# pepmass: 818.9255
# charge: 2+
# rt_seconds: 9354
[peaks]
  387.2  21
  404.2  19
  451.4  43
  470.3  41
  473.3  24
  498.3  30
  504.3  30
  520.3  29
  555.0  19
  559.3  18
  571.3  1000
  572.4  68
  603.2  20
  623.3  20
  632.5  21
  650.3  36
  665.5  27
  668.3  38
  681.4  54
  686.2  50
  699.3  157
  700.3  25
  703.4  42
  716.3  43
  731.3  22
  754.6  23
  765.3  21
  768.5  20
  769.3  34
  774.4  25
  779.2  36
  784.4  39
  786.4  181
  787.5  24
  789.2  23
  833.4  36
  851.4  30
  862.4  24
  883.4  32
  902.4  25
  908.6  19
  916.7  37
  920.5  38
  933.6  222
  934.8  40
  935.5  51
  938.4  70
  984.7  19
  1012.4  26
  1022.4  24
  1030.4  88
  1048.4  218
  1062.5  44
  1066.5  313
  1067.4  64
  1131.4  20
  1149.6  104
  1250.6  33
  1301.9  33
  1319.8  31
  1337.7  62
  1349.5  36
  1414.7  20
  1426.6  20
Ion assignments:
m/z 571.3: y4
m/z 699.3: y5 +Q
m/z 786.4: y6 +S
m/z 933.6: y7 +F
m/z 1062.5: y8 +E
m/z 1149.6: y9 +S
m/z 1250.6: y10 +T
m/z 1337.7: y11 +S
m/z 387.2: b4
m/z 851.4: b8
m/z 938.4: b9 +S
m/z 1066.5: b10 +Q
m/z 1349.5: b12 +PW
m/z 681.4: y5-H2O
m/z 470.3: b5-H2O
m/z 833.4: b8-H2O
m/z 920.5: b9-H2O
m/z 1048.4: b10-H2O
m/z 572.4: y4 isotope
m/z 700.3: y5 isotope
m/z 787.5: y6 isotope
m/z 1067.4: b10 isotope
Sequence: SVLSTSEFSQPWLR
ID confidence: very high
Modified residues: none
Precursor mass error: +6.6 ppm
Backbone bonds with an ion: 9 of 13
Neutral mass: 1635.836 Da
Residues whose order the peaks leave open: S1-L3, P11-W12, L13-R14

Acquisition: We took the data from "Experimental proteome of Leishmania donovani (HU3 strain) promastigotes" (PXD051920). Material from Leishmania donovani was analysed. Sample conditions: strain: HU3; material: promastigote cells; time: mid-logarithmic growth phase; medium: RPMI with 10% fetal bovine serum and hemin. enzyme=trypsin. Instrument: LTQ Orbitrap Velos. Fragment masses are of low resolution, good to about 0.5 m/z.